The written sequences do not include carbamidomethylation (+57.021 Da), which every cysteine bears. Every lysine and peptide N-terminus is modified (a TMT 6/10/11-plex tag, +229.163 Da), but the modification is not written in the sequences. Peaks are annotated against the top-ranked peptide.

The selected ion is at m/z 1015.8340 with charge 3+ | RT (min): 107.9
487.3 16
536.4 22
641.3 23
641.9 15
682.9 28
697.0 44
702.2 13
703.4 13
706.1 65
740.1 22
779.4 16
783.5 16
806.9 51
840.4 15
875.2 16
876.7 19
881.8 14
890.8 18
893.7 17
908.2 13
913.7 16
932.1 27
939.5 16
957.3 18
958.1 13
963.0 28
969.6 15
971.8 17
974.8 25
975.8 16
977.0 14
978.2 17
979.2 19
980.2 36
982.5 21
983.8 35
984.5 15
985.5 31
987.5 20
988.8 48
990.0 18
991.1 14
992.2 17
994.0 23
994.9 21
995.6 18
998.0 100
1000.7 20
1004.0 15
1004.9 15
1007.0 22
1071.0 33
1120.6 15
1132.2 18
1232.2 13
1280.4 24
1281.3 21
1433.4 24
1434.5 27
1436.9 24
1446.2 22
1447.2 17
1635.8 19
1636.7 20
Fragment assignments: 974.8 -> y6, 536.4 -> y7^2 +P, 706.1 -> y10^2 +EPI, 806.9 -> y12^2 +SD, 1280.4 -> y19^2, 487.3 -> b3 +AAD, 875.2 -> b6 +CEV, 1433.4 -> b10, 1635.8 -> b12 +SD, 979.2 -> b15-18^2, 975.8 -> y6 13C, 1434.5 -> b10 13C, 1636.7 -> b12 13C
Likeliest peptide: AADCEVEQWDSDEPIPAKELER (fairly confident, 90%)
Formula: C125[13C]8H207N31[15N]2O46S
Theoretical neutral mass: 3044.4803 Da
Error: -0.0 ppm
Bonds covered: 6 of 21
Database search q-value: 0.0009
Protein: Glyoxylate reductase/hydroxypyruvate reductase (GRHPR, Q9UBQ7)
Protein positions: 26-47
Organism: Homo sapiens

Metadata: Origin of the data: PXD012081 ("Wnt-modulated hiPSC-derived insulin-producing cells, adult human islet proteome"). Taxonomy: Homo sapiens. The sample: run type: fraction series; material: hiPSC-derived pancreatic endocrine cells and adult pancreatic islets (mixed in TMT pool); extract: basic pH reversed-phase peptide fraction. Peptides were generated by digestion with trypsin. Note that the data were acquired on Orbitrap Fusion with CID fragmentation. Fragment masses are of low resolution, good to about 0.5 m/z.